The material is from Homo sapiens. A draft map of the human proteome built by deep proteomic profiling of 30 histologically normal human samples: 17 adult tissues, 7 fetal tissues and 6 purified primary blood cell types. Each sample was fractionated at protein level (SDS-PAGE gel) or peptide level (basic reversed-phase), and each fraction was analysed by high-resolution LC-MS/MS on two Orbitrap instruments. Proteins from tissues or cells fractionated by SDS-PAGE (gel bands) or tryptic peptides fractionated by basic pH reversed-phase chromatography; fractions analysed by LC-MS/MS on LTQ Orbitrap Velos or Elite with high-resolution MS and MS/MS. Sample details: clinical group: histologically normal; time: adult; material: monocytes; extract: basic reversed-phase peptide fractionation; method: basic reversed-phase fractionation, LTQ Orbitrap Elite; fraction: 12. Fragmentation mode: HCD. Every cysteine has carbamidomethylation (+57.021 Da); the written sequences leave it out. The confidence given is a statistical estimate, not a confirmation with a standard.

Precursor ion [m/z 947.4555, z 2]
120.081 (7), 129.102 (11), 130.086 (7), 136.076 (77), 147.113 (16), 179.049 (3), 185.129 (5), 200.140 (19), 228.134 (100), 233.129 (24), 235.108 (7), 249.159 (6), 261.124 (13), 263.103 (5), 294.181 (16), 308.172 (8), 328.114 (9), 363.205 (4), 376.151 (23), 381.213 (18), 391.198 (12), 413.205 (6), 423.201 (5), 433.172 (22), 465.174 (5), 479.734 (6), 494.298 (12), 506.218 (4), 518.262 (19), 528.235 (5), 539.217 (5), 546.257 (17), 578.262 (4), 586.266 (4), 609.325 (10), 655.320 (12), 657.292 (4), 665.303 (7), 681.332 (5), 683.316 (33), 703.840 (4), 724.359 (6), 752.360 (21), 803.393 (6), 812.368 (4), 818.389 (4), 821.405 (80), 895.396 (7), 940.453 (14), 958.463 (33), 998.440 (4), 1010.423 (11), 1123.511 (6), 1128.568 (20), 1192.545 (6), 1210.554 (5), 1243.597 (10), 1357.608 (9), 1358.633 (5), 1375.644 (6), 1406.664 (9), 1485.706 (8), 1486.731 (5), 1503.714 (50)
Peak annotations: 120.081 (imm F); 129.102 (y_1-H2O); 130.086 (y_1-NH3); 136.076 (imm Y); 147.113 (y_1); 200.140 (a_2); 228.134 (b_2); 233.129 (int YP-CO); 235.108 (int SF); 261.124 (int YP); 294.181 (y_2); 308.172 (int GIH); 328.114 (int PDD); 363.205 (a_3); 376.151 (int PYD); 381.213 (y_3); 391.198 (b_3); 423.201 (int DGIH); 433.172 (int PYDG); 465.174 (int HPDD); 479.734 (y_8++); 494.298 (y_4); 539.217 (int YPYD); 546.257 (int PYDGI); 609.325 (y_5); 683.316 (int PYDGIH); 703.840 (y_12++); 724.359 (y_6); 752.360 (y_13++); 803.393 (y_7-H2O); 821.405 (y_7); 940.453 (y_8-H2O); 958.463 (y_8); 1128.568 (y_10); 1243.597 (y_11); 1406.664 (y_12); 1485.706 (y_13-H2O); 1503.714 (y_13)
Proposed peptide: (+43.01)-ALYPYDGIHPDDLSFK
Assignment confidence: 99%
PTMs: carbamylation on the N-terminus | Elemental formula: C88H124N20O27 | Monoisotopic mass: 1892.8945 Da | Share of listed intensity explained: 82% | Backbone bonds with an ion: 13 of 15 | Source protein: Tyrosine-protein kinase Lyn (LYN, P07948) | Taxon: Homo sapiens | Precursor neutral mass: 1892.896 Da | Stretches of unproven order: A1-L2, G7-I8